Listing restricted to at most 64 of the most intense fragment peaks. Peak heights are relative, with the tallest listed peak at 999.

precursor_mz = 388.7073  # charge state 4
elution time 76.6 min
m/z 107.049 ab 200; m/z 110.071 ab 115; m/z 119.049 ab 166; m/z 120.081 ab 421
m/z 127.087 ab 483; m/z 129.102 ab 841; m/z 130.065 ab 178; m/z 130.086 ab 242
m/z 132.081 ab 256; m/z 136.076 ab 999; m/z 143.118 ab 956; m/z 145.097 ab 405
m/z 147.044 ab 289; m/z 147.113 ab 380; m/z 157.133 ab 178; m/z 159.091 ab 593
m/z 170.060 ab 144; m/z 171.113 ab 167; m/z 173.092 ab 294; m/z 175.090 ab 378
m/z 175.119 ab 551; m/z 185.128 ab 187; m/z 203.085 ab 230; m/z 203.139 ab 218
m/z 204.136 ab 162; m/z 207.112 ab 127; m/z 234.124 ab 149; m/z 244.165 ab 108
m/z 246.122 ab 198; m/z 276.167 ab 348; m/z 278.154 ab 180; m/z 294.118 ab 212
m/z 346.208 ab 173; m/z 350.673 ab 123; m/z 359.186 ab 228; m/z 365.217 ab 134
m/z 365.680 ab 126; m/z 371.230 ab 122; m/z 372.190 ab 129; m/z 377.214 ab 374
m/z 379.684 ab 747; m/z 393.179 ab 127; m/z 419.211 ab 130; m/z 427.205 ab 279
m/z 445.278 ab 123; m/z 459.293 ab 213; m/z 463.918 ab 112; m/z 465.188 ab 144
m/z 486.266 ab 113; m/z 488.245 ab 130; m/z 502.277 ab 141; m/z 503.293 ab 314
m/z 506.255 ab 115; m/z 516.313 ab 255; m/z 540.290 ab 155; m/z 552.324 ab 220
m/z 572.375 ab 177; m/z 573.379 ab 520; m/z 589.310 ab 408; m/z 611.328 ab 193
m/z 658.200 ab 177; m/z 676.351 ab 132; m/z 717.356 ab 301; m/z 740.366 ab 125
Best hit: YANRPLPEALHDR
Est. probability: 0.85
Lower-ranked matches: something else 0.15
Monoisotopic mass: 1550.7954 Da
Mass error: +3.0 ppm
Explained intensity: 16%
Cleavages seen: 6 of 12
Labelled peaks: y1 at 175.119, y3 at 427.205, y4 at 540.290, y5 at 611.328, y6 at 740.366, y7(2+) at 419.211, a2 at 207.112, Imm-H at 110.071, Imm-Y at 136.076

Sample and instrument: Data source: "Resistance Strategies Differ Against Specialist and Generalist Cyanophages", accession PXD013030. Experimental condition: organism: Synechococcus; treatment: cyanophage infection. Proteins were digested with trypsin. Tandem mass spectra were obtained on Q Exactive by means of HCD fragmentation.